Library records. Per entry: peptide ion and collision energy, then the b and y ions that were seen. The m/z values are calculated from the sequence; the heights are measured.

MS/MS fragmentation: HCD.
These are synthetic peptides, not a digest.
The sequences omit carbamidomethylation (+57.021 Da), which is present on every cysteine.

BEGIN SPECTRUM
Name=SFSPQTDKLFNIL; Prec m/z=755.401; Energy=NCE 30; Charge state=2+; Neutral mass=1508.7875
Product m/z	Abund	Annotation
132.102	0.080	y1
235.108	1.000	b2
245.186	0.360	y2
322.140	0.450	b3
502.756	0.050	b9^2+
506.297	0.060	y4
576.290	0.090	b10^2+
594.835	0.930	y10^2+
633.312	0.100	b11^2+
638.351	0.060	y11^2+
689.854	0.070	b12^2+
862.503	0.110	y7
963.551	0.320	y8
1004.505	0.210	b9
1091.609	0.120	y9
1151.573	0.230	b10
1188.662	0.380	y10
1265.616	0.450	b11
1275.694	0.110	y11
END SPECTRUM

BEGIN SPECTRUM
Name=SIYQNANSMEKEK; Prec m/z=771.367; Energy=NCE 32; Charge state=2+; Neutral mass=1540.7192
Product m/z	Abund	Annotation
147.113	0.103	y1
201.123	0.436	b2
276.155	0.103	y2
364.187	0.205	b3
404.250	0.256	y3
533.293	0.103	y4
671.309	1.000	y11^2+
751.365	0.231	y6
865.408	0.436	y7
936.445	0.436	y8
1050.488	0.974	y9
1178.547	0.308	y10
1341.610	0.359	y11
END SPECTRUM

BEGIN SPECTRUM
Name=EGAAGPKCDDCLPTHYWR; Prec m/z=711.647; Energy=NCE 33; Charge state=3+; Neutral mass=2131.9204
Product m/z	Abund	Annotation
175.119	0.060	y1
187.071	0.060	b2
258.108	0.070	b3
329.146	0.020	b4
331.164	0.100	y4^2+
361.198	0.060	y2
381.688	0.040	y5^2+
386.167	0.010	b5
430.214	0.250	y6^2+
486.756	0.020	y7^2+
501.203	0.020	b10^2+
524.262	0.140	y3
566.771	0.020	y8^2+
581.219	0.020	b11^2+
624.285	0.020	y9^2+
661.320	0.140	y4
761.814	0.020	y11^2+
762.368	0.150	y5
825.861	0.020	y12^2+
859.421	1.000	y6
874.388	0.060	y13^2+
886.372	0.030	b9
902.898	0.050	y14^2+
938.417	0.040	y15^2+
972.505	0.050	y7
973.935	0.010	y16^2+
1001.399	0.110	b10
1132.536	0.030	y8
1161.430	0.080	b11
1247.563	0.020	y9
1274.514	0.040	b12
1362.590	0.020	y10
1522.620	0.020	y11
END SPECTRUM

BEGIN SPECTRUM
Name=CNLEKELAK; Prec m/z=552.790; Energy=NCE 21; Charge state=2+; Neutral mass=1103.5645
Product m/z	Abund	Annotation
147.113	0.550	y1
218.150	0.260	y2
275.081	0.430	b2
331.234	0.150	y3
388.165	0.220	b3
472.774	0.160	y8^2+
479.737	0.150	b8^2+
517.208	0.470	b4
588.372	0.240	y5
717.414	0.600	y6
830.498	0.780	y7
887.429	0.400	b7
958.466	1.000	b8
END SPECTRUM

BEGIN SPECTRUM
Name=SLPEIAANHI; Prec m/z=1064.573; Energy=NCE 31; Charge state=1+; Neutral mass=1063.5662
Product m/z	Abund	Annotation
201.123	0.030	b2
269.161	0.800	y2
298.176	0.050	b3
383.204	0.620	y3
427.219	0.280	b4
454.241	0.510	y4
525.278	0.730	y5
540.303	0.160	b5
611.340	0.160	b6
638.362	0.300	y6
682.377	0.120	b7
796.420	0.080	b8
864.457	1.000	y8
933.479	0.500	b9
END SPECTRUM

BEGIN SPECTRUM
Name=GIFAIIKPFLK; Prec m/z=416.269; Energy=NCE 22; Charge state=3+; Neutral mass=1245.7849
Product m/z	Abund	Annotation
147.113	0.020	y1
171.113	0.090	b2
373.252	0.010	y6^2+
429.794	0.120	y7^2+
465.313	0.130	y8^2+
504.318	0.040	y4
538.847	1.000	y9^2+
632.413	0.050	y5
745.497	0.070	y6
858.581	0.040	y7
END SPECTRUM